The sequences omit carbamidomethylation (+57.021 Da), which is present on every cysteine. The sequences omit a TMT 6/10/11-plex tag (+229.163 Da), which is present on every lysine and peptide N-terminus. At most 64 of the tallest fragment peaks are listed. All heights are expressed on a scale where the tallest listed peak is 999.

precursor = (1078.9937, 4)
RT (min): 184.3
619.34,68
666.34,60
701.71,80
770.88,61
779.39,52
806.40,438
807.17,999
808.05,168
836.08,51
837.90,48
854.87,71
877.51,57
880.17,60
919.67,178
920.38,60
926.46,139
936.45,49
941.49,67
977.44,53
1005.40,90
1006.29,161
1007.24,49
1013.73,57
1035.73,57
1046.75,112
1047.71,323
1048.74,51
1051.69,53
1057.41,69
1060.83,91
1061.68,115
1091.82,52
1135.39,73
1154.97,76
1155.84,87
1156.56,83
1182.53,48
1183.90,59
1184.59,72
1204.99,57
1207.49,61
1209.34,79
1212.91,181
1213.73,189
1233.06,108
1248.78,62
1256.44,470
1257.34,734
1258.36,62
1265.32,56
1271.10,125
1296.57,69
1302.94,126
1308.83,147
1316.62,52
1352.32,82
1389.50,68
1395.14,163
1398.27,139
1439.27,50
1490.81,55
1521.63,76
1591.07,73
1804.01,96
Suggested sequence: TLFCTEVLHAPLPQGDGNEDSPGQGEQAEEEEGGIQMN [high]
Modifications: only the fixed ones; Formula: C177[13C]4H279N48[15N]O69S2; Calculated mass: 4311.9375 Da; Mass error: +1.9 ppm; Bonds covered: 9 of 37; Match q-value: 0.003; From protein: Folliculin (FLCN, Q8NFG4); Protein positions: 18-55; Measured neutral mass: 4311.946 Da
Matched peaks: y6 619.34, y8 877.51, y9 1006.29, y10 1135.39, b10++ 701.71, b12++ 806.40, b16++ 1005.40, b20++ 1212.91, b21++ 1256.44, y12-H2O 1316.62, y9 isotope 1007.24

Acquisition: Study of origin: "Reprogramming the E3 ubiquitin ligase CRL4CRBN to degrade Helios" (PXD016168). Species of origin: Homo sapiens. The sample: run type: fraction series; strain: Jurkat; material: cells; health: T-cell acute lymphoblastic leukemia cell line; time: 4 hours; tmt channels: vehicle (DMSO) x3, ALV1 1 µM, ALV2 1 µM; fraction: 19. Proteolysis was carried out with trypsin. The instrument was Orbitrap Fusion Lumos, and the fragmentation method was CID. MS2 resolution: low (0.5 m/z tolerance).